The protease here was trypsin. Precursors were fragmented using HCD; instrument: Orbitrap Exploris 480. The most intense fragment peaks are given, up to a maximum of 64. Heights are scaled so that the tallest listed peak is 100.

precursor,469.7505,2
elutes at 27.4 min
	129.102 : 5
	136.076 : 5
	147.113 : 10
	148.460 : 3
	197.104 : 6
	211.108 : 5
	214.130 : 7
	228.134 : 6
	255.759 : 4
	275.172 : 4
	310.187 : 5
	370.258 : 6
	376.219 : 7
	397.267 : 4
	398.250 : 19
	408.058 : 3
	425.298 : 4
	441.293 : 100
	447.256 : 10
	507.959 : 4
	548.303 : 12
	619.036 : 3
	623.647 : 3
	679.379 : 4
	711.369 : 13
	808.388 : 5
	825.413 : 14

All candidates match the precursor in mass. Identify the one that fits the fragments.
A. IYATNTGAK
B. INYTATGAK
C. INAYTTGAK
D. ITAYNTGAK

(B)

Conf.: 99%
Peak annotations: {"y8": 825.41, "y7": 711.37, "y6": 548.30, "y5": 447.26, "y1": 147.11, "y4": 376.22, "b2": 228.13, "imm(Y)": 136.08, "b2-NH3": 211.11, "y1-H2O": 129.10, "y8-NH3": 808.39, "y3": 275.17}